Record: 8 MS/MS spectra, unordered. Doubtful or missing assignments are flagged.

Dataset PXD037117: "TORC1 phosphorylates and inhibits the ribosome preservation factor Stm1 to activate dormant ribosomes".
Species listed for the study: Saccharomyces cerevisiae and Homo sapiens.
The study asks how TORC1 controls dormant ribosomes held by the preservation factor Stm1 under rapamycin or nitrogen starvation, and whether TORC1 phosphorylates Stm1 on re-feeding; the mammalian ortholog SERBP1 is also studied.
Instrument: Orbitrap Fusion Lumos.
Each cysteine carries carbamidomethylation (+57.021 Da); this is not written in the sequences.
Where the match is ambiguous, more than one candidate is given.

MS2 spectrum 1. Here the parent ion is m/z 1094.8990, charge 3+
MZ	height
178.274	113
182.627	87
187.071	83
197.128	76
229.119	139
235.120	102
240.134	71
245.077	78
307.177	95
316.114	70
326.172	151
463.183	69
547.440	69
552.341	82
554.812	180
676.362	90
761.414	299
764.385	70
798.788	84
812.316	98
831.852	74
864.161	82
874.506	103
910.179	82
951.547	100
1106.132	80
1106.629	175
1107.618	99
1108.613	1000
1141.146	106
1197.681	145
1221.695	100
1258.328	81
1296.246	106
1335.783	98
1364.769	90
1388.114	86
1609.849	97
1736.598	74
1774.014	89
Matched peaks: none
Likeliest peptide: unknown

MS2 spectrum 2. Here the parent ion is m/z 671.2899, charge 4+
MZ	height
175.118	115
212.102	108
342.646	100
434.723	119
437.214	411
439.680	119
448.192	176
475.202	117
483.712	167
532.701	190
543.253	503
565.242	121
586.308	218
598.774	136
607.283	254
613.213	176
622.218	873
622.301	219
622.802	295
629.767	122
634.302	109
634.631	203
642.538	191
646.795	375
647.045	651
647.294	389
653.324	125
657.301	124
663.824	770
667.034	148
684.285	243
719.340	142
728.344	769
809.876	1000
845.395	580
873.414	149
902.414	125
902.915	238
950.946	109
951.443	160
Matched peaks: y(1) +R at 175.118, y(6) at 873.414, y(6)++ at 437.214, y(8)++ +PD at 543.253, y(9)++ +Q at 607.283, y(10)++ +I at 663.824, y(11)++ +E at 728.344, y(12)++ +Y at 809.876, y(13)++ +A at 845.395, y(14)++ +N at 902.414, y(15)++ +P at 950.946, y(15)+++ at 634.302, b(8)++ at 532.701, y(9)-NH3++ at 598.774, y(11)-H2O++ at 719.340, b(5)-H3PO4 at 684.285, b(5)-H3PO4++ at 342.646, b(7)-H3PO4++ at 448.192, b(8)-H3PO4++ at 483.712, b(9)-H3PO4++ at 565.242, b(10)-H3PO4++ at 629.767, precursor-H3PO4++++ at 646.795, precursor-NH3++++ at 667.034, int. PN at 212.102, y(15)+++ isotope at 634.631, precursor-H3PO4++++ isotope at 647.045, precursor-H3PO4++++ 2nd isotope at 647.294, y(14)++ isotope at 902.915, y(15)++ isotope at 951.443
Likeliest peptide: KRS(ph)YS(ph)PNAYEIQPDYSEYRR
Match probability: 95%
Lower-ranked matches: none
PTMs: phosphorylation on S3 and phosphorylation on S5

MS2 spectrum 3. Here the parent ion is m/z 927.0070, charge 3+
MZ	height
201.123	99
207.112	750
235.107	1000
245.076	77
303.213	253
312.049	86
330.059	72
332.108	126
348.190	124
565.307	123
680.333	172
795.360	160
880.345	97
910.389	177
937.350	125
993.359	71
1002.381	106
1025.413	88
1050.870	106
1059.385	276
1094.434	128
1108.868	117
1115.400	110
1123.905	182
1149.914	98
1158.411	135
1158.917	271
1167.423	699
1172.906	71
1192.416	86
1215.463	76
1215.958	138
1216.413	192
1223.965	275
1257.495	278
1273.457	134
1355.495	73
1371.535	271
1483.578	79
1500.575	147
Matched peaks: y(2) +RK at 303.213, y(4) +FD at 565.307, y(5) +D at 680.333, y(6) +D at 795.360, y(7) +D at 910.389, y(8) +D at 1025.413, y(9) +S(ph) at 1192.416, y(16)++ at 1050.870, y(18)++ +ED at 1172.906, y(19)++ +S at 1216.413, b(2) +YA at 235.107, b(3) +I at 348.190, y(9)-H3PO4 at 1094.434, y(10)-H3PO4 at 1257.495, y(11)-H3PO4 at 1371.535, y(12)-H3PO4 at 1500.575, y(15)-H3PO4++ at 937.350, y(17)-H3PO4++ at 1059.385, y(18)-H3PO4++ at 1123.905, y(19)-H3PO4++ at 1167.423, y(20)-H3PO4++ at 1223.965, a(2) at 207.112, int. IS at 201.123, int. ED at 245.076, int. SED at 332.108
Likeliest peptide: YAISEDEDEEENYS(ph)DDDDFDRK
Match probability: 99%
Lower-ranked matches: none
PTMs: phosphorylation on S14

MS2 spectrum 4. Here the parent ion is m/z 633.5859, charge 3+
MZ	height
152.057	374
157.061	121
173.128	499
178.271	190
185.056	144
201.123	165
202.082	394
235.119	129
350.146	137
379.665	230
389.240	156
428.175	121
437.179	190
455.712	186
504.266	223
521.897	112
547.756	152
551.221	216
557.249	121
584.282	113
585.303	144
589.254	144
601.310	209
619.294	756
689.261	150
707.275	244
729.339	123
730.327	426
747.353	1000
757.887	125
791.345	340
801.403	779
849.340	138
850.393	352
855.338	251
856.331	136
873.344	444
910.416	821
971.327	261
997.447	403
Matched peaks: y(3) +LEK at 389.240, y(4) +D at 504.266, y(5) +D at 619.294, y(6) +Q at 747.353, y(7) +Y at 910.416, y(7)++ at 455.712, y(8) +S at 997.447, y(9)++ +P at 547.756, y(14)++ at 849.340, b(2) +SN at 202.082, b(5) +PHD at 551.221, y(6)-H2O at 729.339, y(6)-NH3 at 730.327, b(2)-NH3 at 185.056, b(7)-H3PO4 at 707.275, b(9)-H2O at 971.327, int. PH at 235.119, int. PHD at 350.146, int. PHDS at 437.179
Likeliest peptide: SNPHDSS(ph)PSYQDDLEK
Match probability: 60%
Lower-ranked matches: SNPHDS(ph)SPSYQDDLEK, 35%
The site of the modification is ambiguous.

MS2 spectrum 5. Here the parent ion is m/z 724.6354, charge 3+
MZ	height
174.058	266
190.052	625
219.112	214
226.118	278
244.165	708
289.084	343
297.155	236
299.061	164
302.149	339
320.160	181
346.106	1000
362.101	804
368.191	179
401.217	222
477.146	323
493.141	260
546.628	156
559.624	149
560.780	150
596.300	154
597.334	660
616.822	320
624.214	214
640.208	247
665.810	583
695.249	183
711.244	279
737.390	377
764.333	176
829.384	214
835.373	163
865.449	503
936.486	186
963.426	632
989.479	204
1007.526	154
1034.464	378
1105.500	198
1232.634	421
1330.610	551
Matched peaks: y(2) +PK at 244.165, y(5) +PQQ at 597.334, y(6) +S(ph) at 764.333, y(7) +A at 835.373, y(9) +GA at 963.426, y(10) +A at 1034.464, y(11) +A at 1105.500, y(14) +PGA at 1330.610, y(14)++ at 665.810, b(1) +(ac)-M at 174.058, b(2) +D at 289.084, b(3) +G at 346.106, b(4) +M(ox) at 493.141, b(5) +F at 640.208, b(6) +A at 711.244, y(7)-H3PO4 at 737.390, y(9)-H3PO4 at 865.449, y(10)-H3PO4 at 936.486, y(11)-H3PO4 at 1007.526, y(14)-H3PO4 at 1232.634, y(14)-H3PO4++ at 616.822, int. FA at 219.112, int. PQ at 226.118, int. PGAA at 297.155, int. PGAAA at 368.191
Likeliest peptide: (ac)-MDGM(ox)FAMPGAAAGAAS(ph)PQQPK
Match probability: 45%
Lower-ranked matches: (ac)-MDGMFAM(ox)PGAAAGAAS(ph)PQQPK, 35%; (ac)-M(ox)DGMFAMPGAAAGAAS(ph)PQQPK, 15%
The site of the modification is ambiguous.

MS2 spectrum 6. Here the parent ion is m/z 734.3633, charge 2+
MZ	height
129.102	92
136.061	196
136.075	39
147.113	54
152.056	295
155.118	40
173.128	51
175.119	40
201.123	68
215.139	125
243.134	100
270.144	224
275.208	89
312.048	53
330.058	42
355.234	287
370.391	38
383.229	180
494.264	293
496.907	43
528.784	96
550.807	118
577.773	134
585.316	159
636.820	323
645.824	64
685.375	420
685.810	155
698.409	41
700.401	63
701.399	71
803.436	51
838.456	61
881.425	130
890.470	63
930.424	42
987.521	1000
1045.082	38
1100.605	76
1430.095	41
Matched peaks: none
Likeliest peptide: unidentified

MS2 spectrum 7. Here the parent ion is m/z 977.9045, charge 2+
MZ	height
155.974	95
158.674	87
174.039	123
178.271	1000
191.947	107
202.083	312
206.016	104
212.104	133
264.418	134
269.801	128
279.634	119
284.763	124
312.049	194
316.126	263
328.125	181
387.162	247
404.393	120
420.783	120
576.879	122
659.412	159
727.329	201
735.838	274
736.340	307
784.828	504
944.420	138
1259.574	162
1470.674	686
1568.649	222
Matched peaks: none
Likeliest peptide: unidentified

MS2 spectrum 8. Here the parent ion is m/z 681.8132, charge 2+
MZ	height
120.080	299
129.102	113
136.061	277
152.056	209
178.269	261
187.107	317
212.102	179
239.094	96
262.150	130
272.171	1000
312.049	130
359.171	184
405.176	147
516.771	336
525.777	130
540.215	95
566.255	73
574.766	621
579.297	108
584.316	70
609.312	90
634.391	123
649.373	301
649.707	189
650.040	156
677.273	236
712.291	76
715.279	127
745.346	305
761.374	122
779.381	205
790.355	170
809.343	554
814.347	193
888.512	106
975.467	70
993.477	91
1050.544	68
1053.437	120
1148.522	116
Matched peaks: y(2) +PR at 272.171, y(4) +ST(ph) at 540.215, y(5) +H at 677.273, y(6) +I at 790.355, y(9) +PNF at 1148.522, y(9)++ at 574.766, y(5)-H3PO4 at 579.297, y(9)-H3PO4 at 1050.544, y(9)-H3PO4++ at 525.777, y(9)-NH3++ at 566.255, b(9)-H3PO4 at 993.477, a(2) at 187.107, int. PN at 212.102, int. PNF at 359.171, int. PNFIH at 609.312, imm. F at 120.080
Likeliest peptide: DVPNFIHST(ph)PR
Match probability: 85%
Lower-ranked matches: DVPNFIHS(ph)TPR, 15%
The site of the modification is ambiguous.
PTMs: phosphorylation on T9